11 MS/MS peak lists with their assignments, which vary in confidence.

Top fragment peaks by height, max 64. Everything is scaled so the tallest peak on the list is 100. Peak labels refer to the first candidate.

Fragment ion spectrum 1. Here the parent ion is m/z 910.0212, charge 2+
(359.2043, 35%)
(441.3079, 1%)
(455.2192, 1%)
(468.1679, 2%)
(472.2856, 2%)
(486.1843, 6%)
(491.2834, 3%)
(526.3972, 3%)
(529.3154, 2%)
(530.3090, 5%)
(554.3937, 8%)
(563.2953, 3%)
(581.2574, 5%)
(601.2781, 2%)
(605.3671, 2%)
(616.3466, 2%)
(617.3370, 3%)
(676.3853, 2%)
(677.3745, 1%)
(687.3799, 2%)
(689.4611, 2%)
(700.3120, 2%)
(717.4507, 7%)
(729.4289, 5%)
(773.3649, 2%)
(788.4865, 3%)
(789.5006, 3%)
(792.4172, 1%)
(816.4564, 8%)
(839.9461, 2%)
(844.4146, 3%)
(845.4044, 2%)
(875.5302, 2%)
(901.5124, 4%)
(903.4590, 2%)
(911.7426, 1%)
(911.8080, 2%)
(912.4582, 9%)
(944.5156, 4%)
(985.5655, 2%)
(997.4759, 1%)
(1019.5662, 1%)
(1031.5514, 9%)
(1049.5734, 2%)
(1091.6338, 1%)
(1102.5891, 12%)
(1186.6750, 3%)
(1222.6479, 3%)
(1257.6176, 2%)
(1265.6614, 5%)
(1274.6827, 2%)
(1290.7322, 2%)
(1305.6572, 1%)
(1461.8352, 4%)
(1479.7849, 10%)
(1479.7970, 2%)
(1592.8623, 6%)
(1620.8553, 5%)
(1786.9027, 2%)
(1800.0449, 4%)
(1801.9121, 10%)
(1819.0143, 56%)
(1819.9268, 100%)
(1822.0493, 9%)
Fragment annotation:
y3+ 359.2043
y4+ 472.2856
y5+ 529.3154
y6+ 616.3466
y7+ 729.4289
y8+ 816.4564
y9+ 944.5156
y10+ 1031.5514
y11+ 1102.5891
y12+ 1265.6614
y13+ 1479.7849
y14+ 1592.8623
b4+ 554.3937
b5+ 717.4507
b6+ 788.4865
b7+ 875.5302
b11+ 1290.7322
b8-H2O+ 985.5655
b10-NH3+ 1186.6750
a4+ 526.3972
a5+ 689.4611
p-NH3++ 901.5124
LIK[hydroxyisobutyryl] internal 441.3079
Sequence: LLIK[hydroxyisobutyryl]YASQSISGIPSR
Est. probability: 0.90
Molecular formula: C82H139N21O25; Monoisotopic mass: 1818.0251 Da; Explained intensity: 34%; Neutral mass: 1818.028 Da

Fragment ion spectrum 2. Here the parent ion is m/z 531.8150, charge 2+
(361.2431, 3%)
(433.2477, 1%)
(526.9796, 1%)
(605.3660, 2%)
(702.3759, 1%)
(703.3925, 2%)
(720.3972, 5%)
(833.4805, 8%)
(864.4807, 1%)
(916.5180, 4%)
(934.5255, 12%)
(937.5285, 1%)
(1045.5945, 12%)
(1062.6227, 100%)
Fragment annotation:
y2+ 361.2431
y4+ 605.3660
y5+ 720.3972
y6+ 833.4805
y7+ 934.5255
b6+ 702.3759
b7+ 916.5180
p+ 1062.6227
Sequence: KTLDMIK[hydroxyisobutyryl]K
Est. probability: 0.90
Molecular formula: C47H87N11O14S; Monoisotopic mass: 1061.6155 Da; Explained intensity: 88%; Organism: Mus musculus; Neutral mass: 1061.615 Da

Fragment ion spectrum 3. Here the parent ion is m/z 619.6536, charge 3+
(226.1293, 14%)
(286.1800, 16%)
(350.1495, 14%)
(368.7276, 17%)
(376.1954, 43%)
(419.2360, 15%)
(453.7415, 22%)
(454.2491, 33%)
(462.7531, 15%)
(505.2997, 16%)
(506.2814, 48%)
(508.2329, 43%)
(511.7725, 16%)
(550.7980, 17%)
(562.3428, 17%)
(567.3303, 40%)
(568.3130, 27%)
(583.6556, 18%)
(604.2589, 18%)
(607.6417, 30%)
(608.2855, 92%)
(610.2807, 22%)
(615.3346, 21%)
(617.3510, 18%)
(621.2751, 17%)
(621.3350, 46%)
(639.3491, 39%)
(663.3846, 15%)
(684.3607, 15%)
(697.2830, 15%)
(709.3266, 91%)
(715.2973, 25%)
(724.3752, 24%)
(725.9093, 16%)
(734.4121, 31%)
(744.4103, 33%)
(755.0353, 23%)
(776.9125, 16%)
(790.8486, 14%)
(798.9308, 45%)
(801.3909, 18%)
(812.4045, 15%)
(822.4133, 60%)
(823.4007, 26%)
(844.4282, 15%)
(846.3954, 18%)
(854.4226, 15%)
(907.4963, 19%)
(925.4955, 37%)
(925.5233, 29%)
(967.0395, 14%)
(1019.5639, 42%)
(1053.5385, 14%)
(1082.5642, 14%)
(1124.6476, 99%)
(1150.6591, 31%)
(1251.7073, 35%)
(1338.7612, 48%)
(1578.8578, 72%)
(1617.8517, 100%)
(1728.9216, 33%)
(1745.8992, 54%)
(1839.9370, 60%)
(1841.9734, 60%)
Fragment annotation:
y6+ 639.3491
y10++ 506.2814
y11+ 1124.6476
y12+ 1338.7612
y13++ 734.4121
y14++ 798.9308
b6+ 846.3954
y9-NH3+ 907.4963
y9-NH3++ 454.2491
y13-NH3++ 725.9093
y14-H2O+ 1578.8578
b5-H2O+ 715.2973
MEEK[hydroxyisobutyryl] internal 604.2589
Sequence: EMEEK[hydroxyisobutyryl]ISALTGHLANK
Est. probability: 0.40
Neutral mass: 1855.939 Da

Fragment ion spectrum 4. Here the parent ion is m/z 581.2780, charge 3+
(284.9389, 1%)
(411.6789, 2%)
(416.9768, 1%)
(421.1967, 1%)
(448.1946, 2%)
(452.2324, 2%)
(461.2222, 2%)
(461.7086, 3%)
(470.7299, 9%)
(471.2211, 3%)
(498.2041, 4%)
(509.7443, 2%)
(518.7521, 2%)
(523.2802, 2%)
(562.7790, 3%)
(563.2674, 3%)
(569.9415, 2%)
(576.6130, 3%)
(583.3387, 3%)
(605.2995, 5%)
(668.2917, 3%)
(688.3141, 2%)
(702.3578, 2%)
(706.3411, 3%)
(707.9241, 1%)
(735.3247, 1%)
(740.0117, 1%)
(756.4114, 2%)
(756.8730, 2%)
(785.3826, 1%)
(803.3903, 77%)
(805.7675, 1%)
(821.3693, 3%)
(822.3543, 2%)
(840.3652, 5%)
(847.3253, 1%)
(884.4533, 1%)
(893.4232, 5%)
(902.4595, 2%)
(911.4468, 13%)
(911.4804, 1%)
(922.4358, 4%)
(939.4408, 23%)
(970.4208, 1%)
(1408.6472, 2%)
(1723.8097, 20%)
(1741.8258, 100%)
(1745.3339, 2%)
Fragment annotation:
y5+ 605.2995
y6+ 706.3411
y7+ 803.3903
y8+ 902.4595
b7+ 840.3652
b8+ 939.4408
b9++ 518.7521
y6-H2O+ 688.3141
y7-H2O+ 785.3826
y8-H2O+ 884.4533
b6-H2O+ 735.3247
b7-H2O+ 822.3543
b7-H2O++ 411.6789
b8-H2O++ 461.2222
b8-NH3++ 461.7086
b9-H2O++ 509.7443
a8+ 911.4468
p+ 1741.8258
Sequence: SPGHC[Carbamidomethyl]K[hydroxyisobutyryl]SVPTAEETR
Est. probability: 0.40
Neutral mass: 1740.812 Da

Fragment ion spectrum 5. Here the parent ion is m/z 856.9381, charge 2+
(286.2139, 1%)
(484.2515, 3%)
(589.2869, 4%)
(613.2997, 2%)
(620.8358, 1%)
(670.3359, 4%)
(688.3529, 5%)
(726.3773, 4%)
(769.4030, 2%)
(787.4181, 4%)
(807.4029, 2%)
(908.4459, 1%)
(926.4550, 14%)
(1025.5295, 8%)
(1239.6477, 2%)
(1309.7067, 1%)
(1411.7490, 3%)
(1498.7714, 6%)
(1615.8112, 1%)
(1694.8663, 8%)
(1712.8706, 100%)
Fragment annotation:
y4+ 484.2515
y5+ 613.2997
y6+ 726.3773
y8+ 926.4550
y9+ 1025.5295
y10+ 1239.6477
y12+ 1411.7490
y13+ 1498.7714
y14++ 807.4029
b6+ 688.3529
b7+ 787.4181
y8-H2O+ 908.4459
b6-H2O+ 670.3359
b7-H2O+ 769.4030
p+ 1712.8706
Sequence: VDSTAK[hydroxyisobutyryl]VAEIEHAEK
Est. probability: 0.90
Molecular formula: C73H121N19O28; Monoisotopic mass: 1711.8628 Da; Explained intensity: 91%; Organism: Mus musculus; Neutral mass: 1711.862 Da

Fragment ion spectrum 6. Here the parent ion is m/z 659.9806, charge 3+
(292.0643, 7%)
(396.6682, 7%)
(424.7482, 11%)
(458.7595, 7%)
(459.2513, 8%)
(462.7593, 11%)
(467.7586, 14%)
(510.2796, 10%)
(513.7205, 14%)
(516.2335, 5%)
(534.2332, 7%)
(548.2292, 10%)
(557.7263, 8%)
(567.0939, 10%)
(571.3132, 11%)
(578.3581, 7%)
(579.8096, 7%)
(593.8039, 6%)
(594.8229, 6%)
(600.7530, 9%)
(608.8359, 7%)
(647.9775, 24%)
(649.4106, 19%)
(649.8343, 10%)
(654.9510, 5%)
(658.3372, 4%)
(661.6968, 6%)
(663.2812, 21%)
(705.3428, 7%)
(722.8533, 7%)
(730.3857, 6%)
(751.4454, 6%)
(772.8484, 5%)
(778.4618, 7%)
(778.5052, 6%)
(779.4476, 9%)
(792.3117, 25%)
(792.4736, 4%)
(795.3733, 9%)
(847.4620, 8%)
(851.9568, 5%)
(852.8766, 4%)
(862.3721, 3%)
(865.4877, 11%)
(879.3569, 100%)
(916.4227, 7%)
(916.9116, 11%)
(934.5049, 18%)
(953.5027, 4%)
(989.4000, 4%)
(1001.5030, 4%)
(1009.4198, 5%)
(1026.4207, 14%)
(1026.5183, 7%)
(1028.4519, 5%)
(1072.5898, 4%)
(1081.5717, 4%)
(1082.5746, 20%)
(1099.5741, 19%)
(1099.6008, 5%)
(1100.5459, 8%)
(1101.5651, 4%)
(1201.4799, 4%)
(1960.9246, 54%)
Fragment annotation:
y4+ 534.2332
y5+ 663.2812
y6+ 792.3117
y6++ 396.6682
y7+ 879.3569
y8+ 1026.4207
y8++ 513.7205
y10++ 600.7530
b4+ 578.3581
b5+ 649.4106
b7+ 865.4877
b9+ 1099.5741
b10++ 593.8039
b11++ 658.3372
b12++ 722.8533
b15++ 916.4227
y4-H2O+ 516.2335
y8-NH3+ 1009.4198
y9-H2O++ 548.2292
b7-H2O+ 847.4620
b8-H2O+ 934.5049
b8-H2O++ 467.7586
b9-H2O+ 1081.5717
Sequence: LHLK[hydroxyisobutyryl]AESSFSEEEEEK
Est. probability: 0.90
Molecular formula: C85H132N20O34; Monoisotopic mass: 1976.9215 Da; Explained intensity: 49%; Organism: Mus musculus; Neutral mass: 1976.920 Da

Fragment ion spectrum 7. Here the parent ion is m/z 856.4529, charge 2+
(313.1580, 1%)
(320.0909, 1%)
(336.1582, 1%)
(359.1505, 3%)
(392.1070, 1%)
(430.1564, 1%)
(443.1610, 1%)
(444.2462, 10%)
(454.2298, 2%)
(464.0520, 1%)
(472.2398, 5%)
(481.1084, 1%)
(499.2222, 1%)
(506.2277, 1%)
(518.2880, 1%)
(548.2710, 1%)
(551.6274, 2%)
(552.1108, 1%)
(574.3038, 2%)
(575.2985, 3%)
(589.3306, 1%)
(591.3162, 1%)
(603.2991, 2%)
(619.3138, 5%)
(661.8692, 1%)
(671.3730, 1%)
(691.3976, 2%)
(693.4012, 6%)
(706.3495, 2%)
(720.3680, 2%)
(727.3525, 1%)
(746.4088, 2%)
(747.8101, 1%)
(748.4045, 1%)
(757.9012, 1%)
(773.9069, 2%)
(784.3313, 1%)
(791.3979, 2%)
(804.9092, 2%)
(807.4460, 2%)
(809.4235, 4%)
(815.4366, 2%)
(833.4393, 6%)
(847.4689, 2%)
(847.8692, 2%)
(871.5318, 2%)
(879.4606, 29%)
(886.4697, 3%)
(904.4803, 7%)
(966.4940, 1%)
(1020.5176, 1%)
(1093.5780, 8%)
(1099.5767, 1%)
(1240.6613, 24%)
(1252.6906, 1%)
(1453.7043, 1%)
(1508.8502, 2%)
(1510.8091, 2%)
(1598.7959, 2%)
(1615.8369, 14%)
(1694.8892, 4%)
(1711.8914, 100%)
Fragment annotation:
y6+ 693.4012
y8+ 879.4606
y9+ 1093.5780
y10+ 1240.6613
y14+ 1598.7959
b5+ 472.2398
b6+ 619.3138
b7+ 833.4393
b8+ 904.4803
y7-NH3+ 791.3979
b5-H2O+ 454.2298
b7-H2O+ 815.4366
b8-H2O+ 886.4697
a5+ 444.2462
a6+ 591.3162
p+ 1711.8914
FK[hydroxyisobutyryl]AD internal 548.2710
Sequence: LSDGVFK[hydroxyisobutyryl]ADTFQGLK
Est. probability: 0.40
Neutral mass: 1710.891 Da

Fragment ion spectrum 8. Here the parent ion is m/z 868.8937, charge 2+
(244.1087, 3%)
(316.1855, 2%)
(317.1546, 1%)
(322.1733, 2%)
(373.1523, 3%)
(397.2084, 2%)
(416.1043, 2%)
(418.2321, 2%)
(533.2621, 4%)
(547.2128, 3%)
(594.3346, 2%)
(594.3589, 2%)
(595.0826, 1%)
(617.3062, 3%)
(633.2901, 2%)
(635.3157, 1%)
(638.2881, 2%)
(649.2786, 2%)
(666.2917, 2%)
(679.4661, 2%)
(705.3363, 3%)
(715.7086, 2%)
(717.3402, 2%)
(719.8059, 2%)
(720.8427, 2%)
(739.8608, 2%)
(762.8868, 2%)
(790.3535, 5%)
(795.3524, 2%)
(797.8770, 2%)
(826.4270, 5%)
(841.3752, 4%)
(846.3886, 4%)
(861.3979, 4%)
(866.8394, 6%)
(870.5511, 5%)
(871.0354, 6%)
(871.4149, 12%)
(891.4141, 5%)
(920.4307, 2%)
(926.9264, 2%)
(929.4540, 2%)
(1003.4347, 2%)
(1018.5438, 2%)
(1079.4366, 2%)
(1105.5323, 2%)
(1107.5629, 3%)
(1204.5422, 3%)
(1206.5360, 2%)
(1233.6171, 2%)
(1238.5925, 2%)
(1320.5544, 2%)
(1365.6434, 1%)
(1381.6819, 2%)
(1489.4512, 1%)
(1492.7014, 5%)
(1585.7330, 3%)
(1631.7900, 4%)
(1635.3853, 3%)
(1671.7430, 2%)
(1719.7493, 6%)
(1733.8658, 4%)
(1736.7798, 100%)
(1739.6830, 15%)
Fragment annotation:
y4+ 418.2321
y5+ 533.2621
y7+ 790.3535
y8+ 891.4141
y9+ 1105.5323
y10+ 1233.6171
y10++ 617.3062
b2+ 244.1087
b3+ 373.1523
b6+ 846.3886
b9+ 1204.5422
Sequence: GWEMQK[hydroxyisobutyryl]TQEDPSSK
Est. probability: 0.40
Neutral mass: 1735.773 Da

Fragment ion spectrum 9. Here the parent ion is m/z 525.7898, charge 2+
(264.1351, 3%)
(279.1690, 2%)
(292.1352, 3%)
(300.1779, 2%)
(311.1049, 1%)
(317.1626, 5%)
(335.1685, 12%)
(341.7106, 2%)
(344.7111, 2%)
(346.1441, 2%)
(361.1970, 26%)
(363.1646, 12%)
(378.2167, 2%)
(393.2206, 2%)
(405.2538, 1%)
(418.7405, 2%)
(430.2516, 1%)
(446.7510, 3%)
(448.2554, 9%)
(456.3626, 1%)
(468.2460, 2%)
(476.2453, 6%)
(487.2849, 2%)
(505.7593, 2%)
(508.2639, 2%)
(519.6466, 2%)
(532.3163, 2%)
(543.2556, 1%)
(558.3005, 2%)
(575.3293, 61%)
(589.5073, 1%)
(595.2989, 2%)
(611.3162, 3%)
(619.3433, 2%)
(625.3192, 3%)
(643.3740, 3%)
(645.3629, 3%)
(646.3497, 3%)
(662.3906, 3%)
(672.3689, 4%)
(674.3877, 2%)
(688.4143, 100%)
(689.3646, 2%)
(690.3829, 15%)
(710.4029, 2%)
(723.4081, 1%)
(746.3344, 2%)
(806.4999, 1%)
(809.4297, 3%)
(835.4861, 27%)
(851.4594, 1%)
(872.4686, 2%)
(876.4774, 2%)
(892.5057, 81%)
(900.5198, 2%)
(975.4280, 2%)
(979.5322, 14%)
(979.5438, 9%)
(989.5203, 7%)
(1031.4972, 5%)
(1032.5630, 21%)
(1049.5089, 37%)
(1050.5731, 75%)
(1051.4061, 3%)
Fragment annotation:
y2+ 361.1970
y3+ 575.3293
y4+ 688.4143
y4++ 344.7111
y5+ 835.4861
y6+ 892.5057
y6++ 446.7510
y7+ 979.5322
b4+ 363.1646
b5+ 476.2453
b6+ 690.3829
b7+ 876.4774
y3-NH3+ 558.3005
b6-H2O+ 672.3689
a4+ 335.1685
a5+ 448.2554
a6+ 662.3906
p+ 1050.5731
GFLK[hydroxyisobutyryl] internal 532.3163
Sequence: ASGFLK[hydroxyisobutyryl]WR
Est. probability: 0.90
Molecular formula: C50H75N13O12; Monoisotopic mass: 1049.5658 Da; Explained intensity: 74%; Neutral mass: 1049.565 Da

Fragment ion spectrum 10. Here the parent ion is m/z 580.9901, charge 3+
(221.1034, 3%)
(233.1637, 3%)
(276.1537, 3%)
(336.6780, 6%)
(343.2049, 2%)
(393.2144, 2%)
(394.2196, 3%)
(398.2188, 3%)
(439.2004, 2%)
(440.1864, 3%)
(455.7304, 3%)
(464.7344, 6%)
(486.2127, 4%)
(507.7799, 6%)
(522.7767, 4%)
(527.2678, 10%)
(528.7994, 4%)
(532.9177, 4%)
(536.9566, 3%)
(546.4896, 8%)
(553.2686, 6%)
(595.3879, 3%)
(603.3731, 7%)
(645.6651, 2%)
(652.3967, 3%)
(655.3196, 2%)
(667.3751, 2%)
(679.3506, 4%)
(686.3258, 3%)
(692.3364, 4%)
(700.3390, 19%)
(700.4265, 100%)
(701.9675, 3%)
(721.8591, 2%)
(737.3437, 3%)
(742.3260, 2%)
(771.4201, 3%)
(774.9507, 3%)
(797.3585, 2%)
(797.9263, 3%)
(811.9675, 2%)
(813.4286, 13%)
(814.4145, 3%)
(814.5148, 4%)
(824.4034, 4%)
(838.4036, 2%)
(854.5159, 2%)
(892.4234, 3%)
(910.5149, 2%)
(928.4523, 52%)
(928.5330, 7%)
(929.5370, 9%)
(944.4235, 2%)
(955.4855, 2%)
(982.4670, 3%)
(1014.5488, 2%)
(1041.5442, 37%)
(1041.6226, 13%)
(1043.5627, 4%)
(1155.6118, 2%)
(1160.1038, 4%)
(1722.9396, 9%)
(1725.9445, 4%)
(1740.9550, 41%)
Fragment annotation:
y2+ 276.1537
y4+ 603.3731
y5+ 700.4265
y7+ 928.5330
y8+ 1041.6226
b4+ 440.1864
b5+ 553.2686
b6+ 700.3390
b7+ 813.4286
b8+ 928.4523
b8++ 464.7344
b9+ 1041.5442
b13++ 797.9263
y7-H2O+ 910.5149
y12-H2O++ 774.9507
b7-H2O++ 398.2188
b8-H2O++ 455.7304
p+ 1740.9550
Sequence: SSQHLFLDLPK[hydroxyisobutyryl]LEK
Est. probability: 0.90
Molecular formula: C80H129N19O24; Monoisotopic mass: 1739.9458 Da; Explained intensity: 66%; Organism: Mus musculus; Neutral mass: 1739.948 Da

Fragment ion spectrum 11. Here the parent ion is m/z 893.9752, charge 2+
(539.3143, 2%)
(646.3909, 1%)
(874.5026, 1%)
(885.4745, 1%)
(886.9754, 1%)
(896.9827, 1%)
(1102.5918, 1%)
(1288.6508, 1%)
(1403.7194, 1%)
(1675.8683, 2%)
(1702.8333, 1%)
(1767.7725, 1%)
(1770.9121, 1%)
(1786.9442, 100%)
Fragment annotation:
b5+ 539.3143
p-NH3++ 885.4745
p+ 1786.9442
Sequence: LPQTVKTLSDVEDQK[hydroxyisobutyryl]
Est. probability: 0.15
Alternatives: LPQTVK[hydroxyisobutyryl]TLSDVEDQK, probability 0.10
The doubt is over which residue is modified.
Neutral mass: 1785.936 Da

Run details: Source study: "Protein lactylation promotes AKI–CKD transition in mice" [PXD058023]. Sample source (organism): Mus musculus. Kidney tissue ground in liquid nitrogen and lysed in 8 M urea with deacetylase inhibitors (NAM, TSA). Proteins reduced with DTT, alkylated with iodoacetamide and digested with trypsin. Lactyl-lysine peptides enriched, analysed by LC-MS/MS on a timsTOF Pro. Protein cleavage by trypsin. Spectra from timsTOF Pro. These are deconvoluted peaks, so an ion of higher charge, the precursor included, can appear at its 1+ m/z.